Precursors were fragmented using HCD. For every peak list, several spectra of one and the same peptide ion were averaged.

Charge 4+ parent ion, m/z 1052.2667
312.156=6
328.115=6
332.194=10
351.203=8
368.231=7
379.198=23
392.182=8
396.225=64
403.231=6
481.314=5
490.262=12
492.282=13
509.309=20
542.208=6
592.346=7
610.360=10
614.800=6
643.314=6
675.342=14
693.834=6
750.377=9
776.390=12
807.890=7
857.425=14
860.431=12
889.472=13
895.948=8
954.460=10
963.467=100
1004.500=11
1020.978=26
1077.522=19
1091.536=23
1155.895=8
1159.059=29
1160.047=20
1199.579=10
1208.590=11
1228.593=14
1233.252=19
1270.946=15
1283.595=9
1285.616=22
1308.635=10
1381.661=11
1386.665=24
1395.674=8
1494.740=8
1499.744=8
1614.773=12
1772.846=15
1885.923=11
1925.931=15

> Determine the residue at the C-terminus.
Residue: lysine (K).

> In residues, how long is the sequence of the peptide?
A total of 40 residues.

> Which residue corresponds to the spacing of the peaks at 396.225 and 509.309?
They sit 113.084 apart, and that matches leucine or isoleucine (L/I) (residue mass 113.084).

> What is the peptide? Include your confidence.
NPALITMFDRPTFSAGAVYIDPDVDITGHSDLTGQSANAK - very strong

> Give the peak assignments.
{"y3": 332.19, "y4": 403.23, "y5": 490.26, "y7": 675.34, "y8": 776.39, "y9": 889.47, "y10": 1004.50, "y11": 1091.54, "y12": 1228.59, "y12 2+": 614.80, "y13": 1285.62, "y13 2+": 643.31, "y14": 1386.67, "y14 2+": 693.83, "y15": 1499.74, "y15 2+": 750.38, "y16": 1614.77, "y16 2+": 807.89, "y17 2+": 857.43, "y19": 1925.93, "y19 2+": 963.47, "y20 2+": 1020.98, "y21 2+": 1077.52, "y22 2+": 1159.06, "y23 2+": 1208.59, "y33 3+": 1155.90, "y34 3+": 1199.58, "y35 3+": 1233.25, "y36 3+": 1270.95, "y37 3+": 1308.64, "b4": 396.23, "b5": 509.31, "b6": 610.36, "b16 2+": 860.43, "b17 2+": 895.95, "y19-H2O 2+": 954.46, "b4-NH3": 379.20, "b5-NH3": 492.28, "b6-H2O": 592.35, "a4": 368.23, "a5": 481.31, "int PDV": 312.16, "int DPD": 328.12, "int YID": 392.18}

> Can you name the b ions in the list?
b4, b5, b6, b16 and b17.

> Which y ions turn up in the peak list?
y3, y4, y5, y7, y8, y9, y10, y11, y12, y13, y14, y15, y16, y17, y19, y20, y21, y22, y23, y33, y34, y35, y36 and y37.

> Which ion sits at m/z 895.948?
mz=895.948; ion=b17 2+; description=the first 17 residues (NPALITMFDRPTFSAGA), charge 2+